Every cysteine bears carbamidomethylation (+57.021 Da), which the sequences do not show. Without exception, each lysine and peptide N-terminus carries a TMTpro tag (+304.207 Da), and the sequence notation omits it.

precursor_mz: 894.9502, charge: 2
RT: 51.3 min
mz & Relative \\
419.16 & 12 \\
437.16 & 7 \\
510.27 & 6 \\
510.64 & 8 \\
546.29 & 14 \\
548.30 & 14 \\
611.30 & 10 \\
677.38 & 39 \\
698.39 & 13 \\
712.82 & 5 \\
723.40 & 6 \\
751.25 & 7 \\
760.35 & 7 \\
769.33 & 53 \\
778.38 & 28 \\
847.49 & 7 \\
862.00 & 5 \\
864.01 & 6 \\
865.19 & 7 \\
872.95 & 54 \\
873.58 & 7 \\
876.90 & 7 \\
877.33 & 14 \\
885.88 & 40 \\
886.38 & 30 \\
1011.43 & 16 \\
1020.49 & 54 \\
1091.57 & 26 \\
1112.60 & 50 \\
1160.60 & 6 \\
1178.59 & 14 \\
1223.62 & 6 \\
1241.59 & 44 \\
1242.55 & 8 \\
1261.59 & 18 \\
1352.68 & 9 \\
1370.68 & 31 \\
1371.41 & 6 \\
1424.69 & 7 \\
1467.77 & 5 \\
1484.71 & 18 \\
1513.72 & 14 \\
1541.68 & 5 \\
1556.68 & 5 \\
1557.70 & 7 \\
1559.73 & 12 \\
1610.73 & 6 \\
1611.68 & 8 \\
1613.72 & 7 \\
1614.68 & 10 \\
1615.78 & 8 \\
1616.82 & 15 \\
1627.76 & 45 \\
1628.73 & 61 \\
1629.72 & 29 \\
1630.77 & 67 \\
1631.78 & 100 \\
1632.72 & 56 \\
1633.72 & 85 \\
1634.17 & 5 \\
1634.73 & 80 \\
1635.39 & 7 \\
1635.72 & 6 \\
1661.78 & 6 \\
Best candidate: NEETLEASTYATR
Chance of being right: 99%
Other candidates: none close
Monoisotopic mass: 1787.8862 Da
Error: -0.2 ppm
Source protein: Uracil phosphoribosyltransferase (upp, A0ABY3WU00)
Location: 104-116
Protein's organism: Streptomyces formicae
Neutral mass: 1787.886 Da
Fragment assignments:
  1020.49 b6
  769.33 y7
  1112.60 y10
  1241.59 y11
  885.88 precursor-H2O++
  677.38 b3
  1370.68 y12
  778.38 b4
  1091.57 b7
  1261.59 b9-H2O
  1011.43 y9
  1178.59 b8
  1513.72 b11
  548.30 b2
  698.39 y6
  419.16 b1
  1614.68 b12
  611.30 y5
  1352.68 y12-H2O
  1242.55 y11 isotope
  1615.78 b12 isotope
  1424.69 b10-H2O
  760.35 b4-H2O
  873.58 b5-H2O
  751.25 y7-H2O
  1223.62 y11-H2O
  1160.60 b8-H2O
  510.27 y4

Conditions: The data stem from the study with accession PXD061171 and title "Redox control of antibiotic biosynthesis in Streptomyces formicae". The sample comes from Streptomyces formicae. Conditions of this sample: material: whole-cell biomass; medium: SFM agar; time: 5 days growth. Proteolytic enzyme: trypsin. Instrument: Orbitrap Eclipse, CID. Expect fragment mass errors of up to 0.5 m/z.